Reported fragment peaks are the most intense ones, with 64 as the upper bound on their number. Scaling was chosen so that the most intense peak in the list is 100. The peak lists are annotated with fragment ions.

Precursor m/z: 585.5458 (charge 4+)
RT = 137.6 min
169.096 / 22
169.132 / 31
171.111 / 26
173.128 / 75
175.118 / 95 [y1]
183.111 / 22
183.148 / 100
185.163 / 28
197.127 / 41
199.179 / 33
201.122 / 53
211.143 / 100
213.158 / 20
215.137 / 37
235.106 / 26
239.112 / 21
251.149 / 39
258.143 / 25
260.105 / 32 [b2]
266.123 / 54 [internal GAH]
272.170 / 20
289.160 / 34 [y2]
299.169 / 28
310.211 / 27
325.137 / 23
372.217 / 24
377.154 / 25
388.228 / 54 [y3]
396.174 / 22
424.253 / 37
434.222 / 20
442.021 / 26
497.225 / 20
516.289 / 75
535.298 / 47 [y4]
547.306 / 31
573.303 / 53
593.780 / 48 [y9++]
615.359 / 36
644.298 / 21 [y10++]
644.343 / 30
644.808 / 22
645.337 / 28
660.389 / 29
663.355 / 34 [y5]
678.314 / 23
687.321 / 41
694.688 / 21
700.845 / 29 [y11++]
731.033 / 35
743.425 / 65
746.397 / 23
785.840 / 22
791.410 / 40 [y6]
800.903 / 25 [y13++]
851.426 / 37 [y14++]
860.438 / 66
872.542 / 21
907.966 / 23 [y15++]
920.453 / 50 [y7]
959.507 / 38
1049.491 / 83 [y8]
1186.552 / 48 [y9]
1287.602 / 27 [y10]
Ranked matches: {"MQGAHLTSIITHEEQQFVNR": "99%"}
Calculated monoisotopic mass: 2338.1488 Da | Intensity explained: 32% | Measured neutral mass: 2338.154 Da

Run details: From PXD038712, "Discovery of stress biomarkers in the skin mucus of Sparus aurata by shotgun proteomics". Source organism: Sparus aurata. Recorded for this sample: material: skin mucus; treatment: hypoxia. Enzyme: trypsin. Spectra from Q Exactive.